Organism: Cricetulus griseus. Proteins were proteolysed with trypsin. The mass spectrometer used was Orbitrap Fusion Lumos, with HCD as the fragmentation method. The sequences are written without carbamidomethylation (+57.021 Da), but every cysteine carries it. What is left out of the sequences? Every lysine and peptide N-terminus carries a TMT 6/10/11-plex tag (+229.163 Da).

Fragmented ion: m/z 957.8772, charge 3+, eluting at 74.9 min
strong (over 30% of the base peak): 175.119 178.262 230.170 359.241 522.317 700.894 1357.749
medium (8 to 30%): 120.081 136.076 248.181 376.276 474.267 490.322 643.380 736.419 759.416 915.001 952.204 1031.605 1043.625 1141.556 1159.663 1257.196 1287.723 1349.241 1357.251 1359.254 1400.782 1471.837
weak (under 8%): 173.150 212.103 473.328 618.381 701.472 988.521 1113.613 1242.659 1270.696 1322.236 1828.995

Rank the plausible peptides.
NKLNDLEDALQQAKEDLAR
Est. probability: 0.99

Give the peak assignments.
175.12 is y1, 230.17 is intact tag, 359.24 is y3, 474.27 is y4, 522.32 is b5^2, 643.38 is b7^2, 700.89 is b8^2, 701.47 is b2, 736.42 is b9^2, 915.00 is y14^2, 952.20 is precursor-NH3^3, 1031.61 is y7, 1043.63 is b5, 1159.66 is y8, 1257.20 is b16^2, 1270.70 is y9-NH3, 1287.72 is y9, 1400.78 is b8, 1829.00 is y14

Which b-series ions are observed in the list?
b2, b5, b7, b8, b9 and b16.

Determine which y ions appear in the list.
y1, y3, y4, y7, y8, y9 and y14.